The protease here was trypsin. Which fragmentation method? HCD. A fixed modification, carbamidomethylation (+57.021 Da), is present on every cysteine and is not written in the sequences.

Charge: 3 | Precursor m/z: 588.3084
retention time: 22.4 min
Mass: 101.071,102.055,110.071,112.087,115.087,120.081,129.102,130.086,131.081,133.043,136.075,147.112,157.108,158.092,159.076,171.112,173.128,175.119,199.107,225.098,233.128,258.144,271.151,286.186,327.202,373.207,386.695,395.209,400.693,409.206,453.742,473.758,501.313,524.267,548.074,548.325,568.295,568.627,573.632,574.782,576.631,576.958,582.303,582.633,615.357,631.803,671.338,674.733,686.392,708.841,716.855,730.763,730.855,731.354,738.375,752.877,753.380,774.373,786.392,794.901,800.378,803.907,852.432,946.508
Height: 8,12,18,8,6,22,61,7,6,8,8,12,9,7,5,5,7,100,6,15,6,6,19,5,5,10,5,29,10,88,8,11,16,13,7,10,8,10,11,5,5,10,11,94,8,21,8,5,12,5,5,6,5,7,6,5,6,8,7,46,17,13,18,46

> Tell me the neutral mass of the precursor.
Evaluating 3 × (m/z − 1.00728) gives 1761.903 Da.

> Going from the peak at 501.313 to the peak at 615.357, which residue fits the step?
The difference is 114.044, which corresponds to asparagine (N), residue mass 114.043.

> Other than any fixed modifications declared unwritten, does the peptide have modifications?
No modifications to list.

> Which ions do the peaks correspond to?
ion	m/z
imm(E)	102.055
imm(R-NH3)	112.087
imm(F)	120.081
imm(Y)	136.075
y1-H2O	157.108
y1-NH3	158.092
PT-CO internal	171.112
y1	175.119
PT internal	199.107
b3	271.151
y2-NH3	286.186
PTK internal	327.202
b7-NH3²⁺	400.693
b7²⁺	409.206
y8²⁺	473.758
y4	501.313
b5-NH3	524.267
b10²⁺	574.782
precursor-H2O³⁺	582.303
precursor-NH3³⁺	582.633
y5	615.357
b11²⁺	631.803
b6-NH3	671.338
y6	686.392
b13²⁺	730.855
b13²⁺ M+1	731.354
y12-NH3²⁺	738.375
b14-NH3²⁺	786.392
b14²⁺	794.901
b7-NH3	800.378
y14²⁺	803.907
y8	946.508

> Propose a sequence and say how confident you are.
RGGNRFEPYANPTKR (very strong)

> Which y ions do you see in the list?
y1, y4, y5, y6, y8 and y14.

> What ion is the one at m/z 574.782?
m/z: 574.782 | Ion: b10²⁺ | Description: the first 10 residues (RGGNRFEPYA), charge 2+